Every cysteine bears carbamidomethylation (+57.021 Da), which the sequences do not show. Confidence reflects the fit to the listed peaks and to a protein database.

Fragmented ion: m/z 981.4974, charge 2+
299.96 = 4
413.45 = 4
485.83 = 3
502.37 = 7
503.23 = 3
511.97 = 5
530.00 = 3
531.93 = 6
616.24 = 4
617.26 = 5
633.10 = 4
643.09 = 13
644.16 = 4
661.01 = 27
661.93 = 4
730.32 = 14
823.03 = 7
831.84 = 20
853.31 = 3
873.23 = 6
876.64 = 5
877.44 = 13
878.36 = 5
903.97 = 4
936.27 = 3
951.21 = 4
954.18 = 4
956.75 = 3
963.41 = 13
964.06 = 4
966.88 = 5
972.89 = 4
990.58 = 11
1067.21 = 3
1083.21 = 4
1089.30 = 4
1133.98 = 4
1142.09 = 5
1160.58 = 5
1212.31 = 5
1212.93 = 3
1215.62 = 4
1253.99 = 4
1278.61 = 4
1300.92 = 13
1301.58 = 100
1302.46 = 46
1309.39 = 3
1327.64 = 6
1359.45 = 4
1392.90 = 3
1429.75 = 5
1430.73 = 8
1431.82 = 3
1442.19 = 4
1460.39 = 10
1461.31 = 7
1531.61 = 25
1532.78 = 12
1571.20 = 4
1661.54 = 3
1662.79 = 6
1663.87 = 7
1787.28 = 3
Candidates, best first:
* WLMTEPDVLFLDEPTR (99%)
Chemical formula: C90H136N20O27S | Calculated monoisotopic mass: 1960.9605 Da | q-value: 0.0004 | From protein: Monosaccharide ABC transporter ATP-binding protein (CUT2 family) (C8U37_1047, A0A2T5INK1) | Location: 420-435 | Taxon: Trichococcus patagoniensis | Order not fixed by the main ion series: W1-L2, P6-D7, E13-R16
Fragment assignments:
y4: 502.37
y5: 617.26
y6: 730.32
y7: 877.44
y8: 990.58
y11: 1301.58
y12: 1430.73
y13: 1531.61
y14: 1662.79
y14++: 831.84
b2: 299.96
b5: 661.01
b7: 873.23
b12: 1460.39
b5-H2O: 643.09
b11-H2O: 1327.64
a5: 633.10
y4 isotope: 503.23
b5-H2O isotope: 644.16
b5 isotope: 661.93
y7 isotope: 878.36
y11 isotope: 1302.46
y12 isotope: 1431.82
b12 isotope: 1461.31
y13 isotope: 1532.78

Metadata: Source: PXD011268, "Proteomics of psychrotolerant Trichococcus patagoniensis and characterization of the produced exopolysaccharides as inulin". The sample analysed here came from Trichococcus patagoniensis. Recorded for this sample: strain: DSM 18806T; material: cells; treatment: growth at 0 °C; extract: French press lysate, in-gel tryptic digest; fraction: gel slice b. Protein cleavage by trypsin. The measurements used LTQ Orbitrap as the mass spectrometer and CID for fragmentation. Fragments were measured at unit resolution, so match them within 0.5 m/z.